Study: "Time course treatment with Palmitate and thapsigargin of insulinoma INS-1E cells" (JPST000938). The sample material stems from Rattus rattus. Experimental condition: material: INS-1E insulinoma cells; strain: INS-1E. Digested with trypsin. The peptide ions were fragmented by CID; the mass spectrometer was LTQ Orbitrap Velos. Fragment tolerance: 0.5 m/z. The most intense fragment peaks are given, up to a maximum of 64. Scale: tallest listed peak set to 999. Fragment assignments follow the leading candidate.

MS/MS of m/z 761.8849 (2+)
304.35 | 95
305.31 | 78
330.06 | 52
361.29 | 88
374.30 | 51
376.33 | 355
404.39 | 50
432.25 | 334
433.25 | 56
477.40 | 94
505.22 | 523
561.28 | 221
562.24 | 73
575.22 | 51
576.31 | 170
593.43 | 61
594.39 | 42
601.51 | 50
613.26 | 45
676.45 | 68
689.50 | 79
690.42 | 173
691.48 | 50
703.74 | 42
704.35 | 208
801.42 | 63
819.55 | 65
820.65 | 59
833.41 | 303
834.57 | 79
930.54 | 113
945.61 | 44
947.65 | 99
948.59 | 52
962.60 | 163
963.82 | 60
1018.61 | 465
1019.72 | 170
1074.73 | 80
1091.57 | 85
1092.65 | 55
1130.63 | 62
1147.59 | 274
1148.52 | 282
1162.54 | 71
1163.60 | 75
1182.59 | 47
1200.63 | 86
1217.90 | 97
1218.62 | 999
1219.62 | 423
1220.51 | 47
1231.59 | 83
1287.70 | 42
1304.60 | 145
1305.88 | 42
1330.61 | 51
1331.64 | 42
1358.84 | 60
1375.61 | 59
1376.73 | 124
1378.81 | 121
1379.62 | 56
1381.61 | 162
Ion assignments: 361.29 = y(3); 376.33 = b(1); 432.25 = y(4); 433.25 = y(4) isotope; 477.40 = a(2); 505.22 = b(2); 561.28 = y(5); 562.24 = y(5) isotope; 576.31 = b(3); 676.45 = a(4); 690.42 = y(6); 691.48 = y(6) isotope; 704.35 = b(4); 801.42 = y(7)-H2O; 819.55 = y(7); 833.41 = b(5); 834.57 = b(5) isotope; 930.54 = y(8)-NH3; 945.61 = b(6)-NH3; 947.65 = y(8); 948.59 = y(8) isotope; 962.60 = b(6); 1018.61 = y(9); 1019.72 = y(9) isotope; 1074.73 = b(7)-NH3; 1091.57 = b(7); 1092.65 = b(7) isotope; 1130.63 = y(10)-NH3; 1147.59 = y(10); 1162.54 = b(8); 1231.59 = b(9)-H2O; 1330.61 = b(10)-H2O
Hits: {"(itraq8)-AEAQEEEASVR": "99%"}
PTMs: an iTRAQ 8-plex tag on the N-terminus; Explained intensity: 56%; Cleavages seen: 8 of 10; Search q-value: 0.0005; Residues the ladder does not order: S9-R11